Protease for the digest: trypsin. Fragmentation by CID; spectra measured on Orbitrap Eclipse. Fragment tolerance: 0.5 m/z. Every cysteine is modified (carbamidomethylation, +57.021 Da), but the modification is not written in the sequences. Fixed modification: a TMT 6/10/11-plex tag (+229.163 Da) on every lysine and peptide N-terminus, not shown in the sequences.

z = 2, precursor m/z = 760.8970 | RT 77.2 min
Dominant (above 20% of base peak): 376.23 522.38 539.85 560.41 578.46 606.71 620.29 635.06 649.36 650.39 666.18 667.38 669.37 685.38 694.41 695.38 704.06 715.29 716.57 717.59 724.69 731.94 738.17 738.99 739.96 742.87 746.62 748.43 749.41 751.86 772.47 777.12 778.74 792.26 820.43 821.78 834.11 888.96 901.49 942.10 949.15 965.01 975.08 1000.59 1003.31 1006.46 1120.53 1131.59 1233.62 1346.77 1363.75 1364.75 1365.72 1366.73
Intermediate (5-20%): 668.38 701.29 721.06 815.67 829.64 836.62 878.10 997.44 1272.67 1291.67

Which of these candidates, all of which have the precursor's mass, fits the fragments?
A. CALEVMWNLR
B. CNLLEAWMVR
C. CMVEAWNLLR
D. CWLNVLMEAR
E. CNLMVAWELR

Option C. Count the b and y ions that match: 3 for A, 2 for B, 12 for C, 2 for D and 4 for E.

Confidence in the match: high, 99%
Assigned peaks: parent-H2O 2+ at 751.86, b4 at 749.41, b5 at 820.43, y7 at 901.49, y6 at 772.47, b8 at 1233.62, y9 at 1131.59, b3 at 620.29, b9 at 1346.77, b7 at 1120.53, b6 at 1006.46, y8 at 1000.59, y5 at 701.29